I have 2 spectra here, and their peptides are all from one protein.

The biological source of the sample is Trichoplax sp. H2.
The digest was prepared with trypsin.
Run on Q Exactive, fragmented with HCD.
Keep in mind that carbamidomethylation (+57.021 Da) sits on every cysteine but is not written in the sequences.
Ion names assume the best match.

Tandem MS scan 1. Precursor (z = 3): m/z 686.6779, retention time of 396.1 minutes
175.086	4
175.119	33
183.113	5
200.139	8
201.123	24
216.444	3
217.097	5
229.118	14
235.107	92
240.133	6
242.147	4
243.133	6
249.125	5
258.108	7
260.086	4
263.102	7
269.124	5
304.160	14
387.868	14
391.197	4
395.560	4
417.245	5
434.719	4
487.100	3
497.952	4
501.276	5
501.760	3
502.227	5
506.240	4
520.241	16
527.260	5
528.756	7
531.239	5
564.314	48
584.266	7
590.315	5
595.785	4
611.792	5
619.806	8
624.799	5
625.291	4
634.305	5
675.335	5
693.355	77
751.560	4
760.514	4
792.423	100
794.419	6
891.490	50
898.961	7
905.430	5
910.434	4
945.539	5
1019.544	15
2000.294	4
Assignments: 175.12 y1, 304.16 y2, 417.25 y3, 564.31 y4, 693.36 y5, 792.42 y6, 891.49 y7, 1019.54 y8, 263.10 b2, 391.20 b3, 520.24 b4, 910.43 b7, 584.27 b9^2, 501.28 y8-H2O^2, 501.76 y8-NH3^2, 502.23 b4-H2O, 624.80 b10-H2O^2, 625.29 b10-NH3^2, 235.11 a2, 201.12 int VE-CO, 229.12 int VE, 243.13 int IE, 258.11 int EQ
Interpretation: DFKEKDFEQVVEFIER - 0.99

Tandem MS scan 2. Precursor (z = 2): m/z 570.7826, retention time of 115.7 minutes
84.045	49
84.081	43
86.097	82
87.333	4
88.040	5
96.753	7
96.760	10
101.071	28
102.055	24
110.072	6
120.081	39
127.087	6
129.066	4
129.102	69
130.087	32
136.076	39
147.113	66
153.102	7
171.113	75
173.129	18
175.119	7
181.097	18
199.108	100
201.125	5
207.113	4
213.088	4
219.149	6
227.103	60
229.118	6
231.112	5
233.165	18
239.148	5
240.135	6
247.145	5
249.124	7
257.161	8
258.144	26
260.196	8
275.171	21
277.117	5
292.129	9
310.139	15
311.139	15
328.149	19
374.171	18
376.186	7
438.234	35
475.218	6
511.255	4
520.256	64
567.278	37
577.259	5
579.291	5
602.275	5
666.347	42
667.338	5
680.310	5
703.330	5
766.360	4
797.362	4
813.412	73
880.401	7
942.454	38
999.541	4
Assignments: 147.11 y1, 275.17 y2, 438.23 y3, 567.28 y4, 666.35 y5, 813.41 y6, 942.45 y7, 520.26 y8^2, 199.11 b2, 328.15 b3, 475.22 b4, 703.33 b6, 129.10 y1-H2O, 130.09 y1-NH3, 257.16 y2-H2O, 258.14 y2-NH3, 511.26 y8-H2O^2, 181.10 b2-H2O, 310.14 b3-H2O, 171.11 a2, 201.13 int VE-CO, 219.15 int FV-CO, 227.10 int PE, 229.12 int VE, 247.15 int FV, 249.12 int EF-CO, 277.12 int EF, 292.13 int YQ, 374.17 int PEF, 376.19 int EFV, 84.05 imm E-H2O, 84.08 imm K-NH3, 101.07 imm Q, 102.06 imm E, 120.08 imm F, 136.08 imm Y
Interpretation: TPEFVEYQK - 0.99

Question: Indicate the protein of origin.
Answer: glycine hydroxymethyltransferase (TRIADDRAFT_53932, B3RMF1, Trichoplax adhaerens).

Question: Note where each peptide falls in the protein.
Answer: TPEFVEYQK (373-381), DFKEKDFEQVVEFIER (464-479).

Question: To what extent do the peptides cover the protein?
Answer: The peptides include 25 of the 532 residues of the protein (5%).